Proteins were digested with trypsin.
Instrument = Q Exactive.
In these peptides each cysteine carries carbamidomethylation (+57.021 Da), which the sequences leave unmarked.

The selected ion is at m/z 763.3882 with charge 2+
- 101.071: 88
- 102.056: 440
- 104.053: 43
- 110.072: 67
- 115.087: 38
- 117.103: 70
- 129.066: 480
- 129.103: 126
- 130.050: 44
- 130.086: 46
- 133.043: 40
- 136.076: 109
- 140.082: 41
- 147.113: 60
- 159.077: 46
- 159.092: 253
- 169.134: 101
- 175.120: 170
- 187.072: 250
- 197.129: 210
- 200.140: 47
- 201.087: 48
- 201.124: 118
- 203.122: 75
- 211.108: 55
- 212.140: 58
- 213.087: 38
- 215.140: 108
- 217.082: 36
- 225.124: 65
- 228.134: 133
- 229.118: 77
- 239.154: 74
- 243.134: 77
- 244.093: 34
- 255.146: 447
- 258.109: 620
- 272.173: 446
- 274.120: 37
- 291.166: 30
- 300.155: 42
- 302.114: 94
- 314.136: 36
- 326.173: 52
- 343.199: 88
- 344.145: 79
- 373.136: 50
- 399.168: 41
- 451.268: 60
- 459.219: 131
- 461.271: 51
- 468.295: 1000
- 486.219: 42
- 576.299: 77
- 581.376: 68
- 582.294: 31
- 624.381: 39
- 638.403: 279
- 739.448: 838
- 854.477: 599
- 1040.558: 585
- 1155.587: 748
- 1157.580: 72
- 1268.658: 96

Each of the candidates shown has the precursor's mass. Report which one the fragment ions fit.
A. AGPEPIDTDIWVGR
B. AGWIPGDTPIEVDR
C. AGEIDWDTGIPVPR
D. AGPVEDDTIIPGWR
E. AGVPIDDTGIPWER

Best fit: C

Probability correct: 99%
What each peak is: 468.295 [y4] | 739.448 [y7] | 1155.587 [y10] | 258.109 [b3] | 854.477 [y8] | 1040.558 [y9] | 129.066 [b2] | 255.146 [y2-NH3] | 272.173 [y2] | 102.056 [imm. E] | 638.403 [y6] | 159.092 [imm. W] | 187.072 [int GE] | 197.129 [int PV] | 175.120 [y1] | 201.124 [int ID-CO] | 215.140 [int EI-CO] | 169.134 [int PV-CO] | 1268.658 [y11] | 302.114 [int DW] | 101.071 [a2] | 229.118 [int ID] | 243.134 [int EI] | 581.376 [y5] | 225.124 [int EI-H2O] | 451.268 [y4-NH3] | 159.077 [int TG] | 300.155 [int GEI] | 486.219 [b5] | 274.120 [int DW-CO] | 217.082 [int DT]